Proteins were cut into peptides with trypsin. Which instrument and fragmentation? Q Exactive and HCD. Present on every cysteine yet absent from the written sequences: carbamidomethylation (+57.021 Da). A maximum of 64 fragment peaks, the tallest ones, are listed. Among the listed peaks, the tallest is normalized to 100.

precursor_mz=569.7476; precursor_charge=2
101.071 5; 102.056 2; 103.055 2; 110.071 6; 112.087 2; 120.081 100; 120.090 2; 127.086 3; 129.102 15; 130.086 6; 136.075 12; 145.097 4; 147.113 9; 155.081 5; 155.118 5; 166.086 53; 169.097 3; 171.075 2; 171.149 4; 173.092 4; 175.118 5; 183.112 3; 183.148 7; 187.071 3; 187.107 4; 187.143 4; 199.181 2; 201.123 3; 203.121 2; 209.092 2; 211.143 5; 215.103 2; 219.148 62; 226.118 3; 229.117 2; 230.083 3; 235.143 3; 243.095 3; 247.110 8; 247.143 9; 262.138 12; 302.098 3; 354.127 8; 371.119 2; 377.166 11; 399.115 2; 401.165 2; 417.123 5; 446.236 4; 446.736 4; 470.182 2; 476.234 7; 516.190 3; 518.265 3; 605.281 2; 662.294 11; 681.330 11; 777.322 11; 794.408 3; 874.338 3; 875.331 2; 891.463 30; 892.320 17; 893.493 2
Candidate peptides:
  FVDDGEVDDK (0.99)
Elemental formula: C48H71N11O21 | Precursor mass error: -1.7 ppm | Bonds covered: 8 of 9 | Measured neutral mass: 1137.481 Da | Stretches of unproven order: F1-V2
Interpreted peaks:
101.071 5 [unassigned]; 102.056 2 [immonium E]; 103.055 2 [unassigned]; 110.071 6 [unassigned]; 112.087 2 [unassigned]; 120.081 100 [immonium F]; 120.090 2 [unassigned]; 127.086 3 [unassigned]; 129.102 15 [y1-H2O]; 130.086 6 [y1-NH3]; 136.075 12 [unassigned]; 145.097 4 [unassigned]; 147.113 9 [y1]; 155.081 5 [unassigned]; 155.118 5 [unassigned]; 166.086 53 [unassigned]; 169.097 3 [unassigned]; 171.075 2 [unassigned]; 171.149 4 [unassigned]; 173.092 4 [unassigned]; 175.118 5 [unassigned]; 183.112 3 [unassigned]; 183.148 7 [unassigned]; 187.071 3 [internal GE]; 187.107 4 [internal VD-CO]; 187.143 4 [unassigned]; 199.181 2 [unassigned]; 201.123 3 [internal EV-CO]; 203.121 2 [unassigned]; 209.092 2 [unassigned]; 211.143 5 [unassigned]; 215.103 2 [internal VD]; 219.148 62 [a2]; 226.118 3 [unassigned]; 229.117 2 [internal EV]; 230.083 3 [unassigned]; 235.143 3 [unassigned]; 243.095 3 [unassigned]; 247.110 8 [unassigned]; 247.143 9 [b2]; 262.138 12 [y2]; 302.098 3 [internal DGE]; 354.127 8 [unassigned]; 371.119 2 [unassigned]; 377.166 11 [y3]; 399.115 2 [unassigned]; 401.165 2 [internal DGEV]; 417.123 5 [internal DDGE]; 446.236 4 [unassigned]; 446.736 4 [unassigned]; 470.182 2 [unassigned]; 476.234 7 [y4]; 516.190 3 [unassigned]; 518.265 3 [unassigned]; 605.281 2 [y5]; 662.294 11 [y6]; 681.330 11 [unassigned]; 777.322 11 [y7]; 794.408 3 [unassigned]; 874.338 3 [y8-H2O]; 875.331 2 [y8-NH3]; 891.463 30 [unassigned]; 892.320 17 [unassigned]; 893.493 2 [unassigned]